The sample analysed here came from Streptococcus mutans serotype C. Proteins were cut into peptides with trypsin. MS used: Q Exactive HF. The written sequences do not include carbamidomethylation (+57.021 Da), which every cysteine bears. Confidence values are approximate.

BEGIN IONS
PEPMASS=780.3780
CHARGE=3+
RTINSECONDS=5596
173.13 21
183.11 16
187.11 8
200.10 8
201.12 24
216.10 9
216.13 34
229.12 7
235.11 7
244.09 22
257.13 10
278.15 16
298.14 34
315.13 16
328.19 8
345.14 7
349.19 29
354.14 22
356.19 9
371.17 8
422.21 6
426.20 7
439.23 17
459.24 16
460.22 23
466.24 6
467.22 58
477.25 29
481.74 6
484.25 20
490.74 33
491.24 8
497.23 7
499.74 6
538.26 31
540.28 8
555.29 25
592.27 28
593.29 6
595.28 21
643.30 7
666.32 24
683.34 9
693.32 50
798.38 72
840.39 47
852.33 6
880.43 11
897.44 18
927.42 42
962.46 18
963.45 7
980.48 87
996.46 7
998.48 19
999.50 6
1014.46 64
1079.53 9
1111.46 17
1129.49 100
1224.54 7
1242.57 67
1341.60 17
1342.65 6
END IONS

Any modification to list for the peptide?
No, none.

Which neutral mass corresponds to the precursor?
The value is 2338.112 Da, the product of (m/z − 1.00728) and 3.

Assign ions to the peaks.
| m/z | ion |
|---|---|
| 278.15 | y2 +MK |
| 349.19 | y3 +A |
| 477.25 | y4 +Q |
| 592.27 | y5 +D |
| 693.32 | y6 +T |
| 840.39 | y7 +F |
| 927.42 | y8 +S |
| 1014.46 | y9 +S |
| 1129.49 | y10 +D |
| 1242.57 | y11 +L |
| 257.13 | b3 +QGA |
| 371.17 | b4 +N |
| 484.25 | b5 +I |
| 555.29 | b6 +A |
| 683.34 | b8 +GA |
| 798.38 | b9 +D |
| 897.44 | b10 +V |
| 998.48 | b11 +T |
| 459.24 | y4-H2O |
| 460.22 | y4-NH3 |
| 996.46 | y9-H2O |
| 1111.46 | y10-H2O |
| 1224.54 | y11-H2O |
| 354.14 | b4-NH3 |
| 466.24 | b5-H2O |
| 467.22 | b5-NH3 |
| 538.26 | b6-NH3 |
| 595.28 | b7-NH3 |
| 666.32 | b8-NH3 |
| 980.48 | b11-H2O |
| 1079.53 | b12-H2O |
| 173.13 | int. VT-CO |
| 183.11 | int. VT-H2O |
| 200.10 | int. QA |
| 201.12 | int. VT |
| 229.12 | int. LD |
| 235.11 | int. SF |
| 244.09 | int. DQ |
| 315.13 | int. DQA |
| 345.14 | int. TDQ |
| 356.19 | int. GANI |

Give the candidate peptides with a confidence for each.
QGANIAGADVTVLDSSFTDQAMK
Confidence: 99%
Other candidates: none in contention